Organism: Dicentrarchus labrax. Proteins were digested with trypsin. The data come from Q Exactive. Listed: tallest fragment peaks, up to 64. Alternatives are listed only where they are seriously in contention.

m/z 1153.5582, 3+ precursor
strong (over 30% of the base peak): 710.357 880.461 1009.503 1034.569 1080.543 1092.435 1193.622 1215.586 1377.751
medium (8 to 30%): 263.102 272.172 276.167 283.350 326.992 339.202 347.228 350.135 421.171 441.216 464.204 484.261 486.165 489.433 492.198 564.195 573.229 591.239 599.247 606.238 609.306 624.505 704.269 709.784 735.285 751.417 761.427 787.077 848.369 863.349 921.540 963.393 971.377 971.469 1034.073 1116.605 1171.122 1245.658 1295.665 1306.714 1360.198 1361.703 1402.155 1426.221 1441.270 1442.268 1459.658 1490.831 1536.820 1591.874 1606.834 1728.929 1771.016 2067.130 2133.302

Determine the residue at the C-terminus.
Arginine, symbol R.

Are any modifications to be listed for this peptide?
No, there is none to report.

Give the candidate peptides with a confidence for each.
- SAFDSTMETMQYPQIHTIAIIAEGIPEAHTR, 99%

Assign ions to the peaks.
m/z 263.102: int(FD)
m/z 276.167: y2
m/z 339.202: int(PQI)
m/z 350.135: int(FDS)
m/z 421.171: b4
m/z 484.261: y4
m/z 591.239: b6-H2O
m/z 710.357: y6
m/z 880.461: y8
m/z 1009.503: y9
m/z 1034.073: y19^2
m/z 1034.569: y19^2 13C
m/z 1080.543: y10
m/z 1171.122: y21-NH3^2
m/z 1193.622: y11
m/z 1295.665: y23^2
m/z 1306.714: y12
m/z 1360.198: y24^2
m/z 1377.751: y13
m/z 1490.831: y14
m/z 1591.874: y15
m/z 1728.929: y16
m/z 2067.130: y19

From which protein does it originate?
ATP-citrate synthase (A0A8C4HXR0), residues 594 to 624 (shared; other genes: 4).

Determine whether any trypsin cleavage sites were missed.
None.

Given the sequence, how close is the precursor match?
Theoretical m/z 1153.5622; mass error -3.4 ppm.